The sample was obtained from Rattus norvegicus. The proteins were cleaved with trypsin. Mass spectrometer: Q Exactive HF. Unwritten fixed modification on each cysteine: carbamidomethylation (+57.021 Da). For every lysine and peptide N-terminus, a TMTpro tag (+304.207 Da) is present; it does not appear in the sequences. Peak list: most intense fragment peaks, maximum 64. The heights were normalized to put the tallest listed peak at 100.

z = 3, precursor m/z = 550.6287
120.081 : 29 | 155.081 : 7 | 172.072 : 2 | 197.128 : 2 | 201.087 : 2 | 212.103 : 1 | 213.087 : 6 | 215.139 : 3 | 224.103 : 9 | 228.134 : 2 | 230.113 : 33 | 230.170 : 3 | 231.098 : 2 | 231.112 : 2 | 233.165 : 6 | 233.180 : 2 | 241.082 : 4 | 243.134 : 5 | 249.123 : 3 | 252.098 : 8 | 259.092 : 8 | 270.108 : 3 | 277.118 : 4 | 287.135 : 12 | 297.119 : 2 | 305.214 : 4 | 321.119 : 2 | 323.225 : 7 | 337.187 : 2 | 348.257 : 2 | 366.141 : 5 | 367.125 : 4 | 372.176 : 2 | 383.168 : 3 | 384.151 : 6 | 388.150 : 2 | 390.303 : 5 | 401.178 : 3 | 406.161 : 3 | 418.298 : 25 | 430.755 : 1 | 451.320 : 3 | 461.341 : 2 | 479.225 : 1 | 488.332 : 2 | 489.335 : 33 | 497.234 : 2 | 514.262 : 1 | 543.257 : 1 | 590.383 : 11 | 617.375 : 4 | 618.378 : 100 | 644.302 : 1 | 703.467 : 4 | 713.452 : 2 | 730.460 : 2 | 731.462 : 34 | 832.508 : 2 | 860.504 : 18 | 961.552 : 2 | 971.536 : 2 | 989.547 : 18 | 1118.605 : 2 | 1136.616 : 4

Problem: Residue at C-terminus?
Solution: Asparagine (N)

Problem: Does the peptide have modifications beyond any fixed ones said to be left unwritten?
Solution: No modification to report.

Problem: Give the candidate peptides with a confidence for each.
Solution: LAELEEFINGPN
Confidence: secure, 99%

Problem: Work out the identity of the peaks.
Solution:
ion	m/z
imm F	120.081
GP internal	155.081
NG internal	172.072
AE internal	201.087
y2-H2O	212.103
y2-NH3	213.087
EL-CO internal	215.139
IN internal	228.134
y2	230.113
EE-CO internal	231.098
EE-H2O internal	241.082
EL internal	243.134
EF-CO internal	249.123
EE internal	259.092
y3-NH3	270.108
EF internal	277.118
y3	287.135
cleaved tag	305.214
ELE internal	372.176
y4-H2O	383.168
y4-NH3	384.151
EEF-H2O internal	388.150
a1	390.303
y4	401.178
EEF internal	406.161
b1	418.298
a2	461.341
b2	489.335
y5-NH3	497.234
y5	514.262
a3	590.383
b3	618.378
y6-NH3	644.302
a4	703.467
b4-H2O	713.452
b4	731.462
a5	832.508
b5	860.504
a6	961.552
b6-H2O	971.536
b6	989.547
b7-H2O	1118.605
b7	1136.616

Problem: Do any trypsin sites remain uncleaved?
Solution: None present.

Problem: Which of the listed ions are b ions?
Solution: b1, b2, b3, b4, b5, b6 and b7.